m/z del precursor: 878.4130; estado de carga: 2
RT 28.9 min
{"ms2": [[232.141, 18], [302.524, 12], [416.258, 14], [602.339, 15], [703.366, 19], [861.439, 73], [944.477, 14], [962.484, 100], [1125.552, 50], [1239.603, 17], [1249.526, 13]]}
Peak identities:
m/z 232.141: y2
m/z 416.258: y4
m/z 703.366: y7
m/z 861.439: y9
m/z 962.484: y10
m/z 1125.552: y11
m/z 1239.603: y12
m/z 944.477: y10-H2O
Best candidate: STSGPSNYTGTTGELAGR [strong]
Molecular formula: C71H114N22O30
Monoisotopic mass: 1754.8071 Da
Precursor error: +2.5 ppm
Intensity explained: 88%
Cleavages seen: 7 of 17
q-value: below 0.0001
Residues the ladder does not order: S1-S6, G10-T11, T12-E14, L15-A16, G17-R18

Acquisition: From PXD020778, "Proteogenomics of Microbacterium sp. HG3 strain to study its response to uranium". Derived from Microbacterium sp. Recorded for this sample: strain: HG3. Protein cleavage by trypsin. What were the spectra measured on? Q Exactive HF.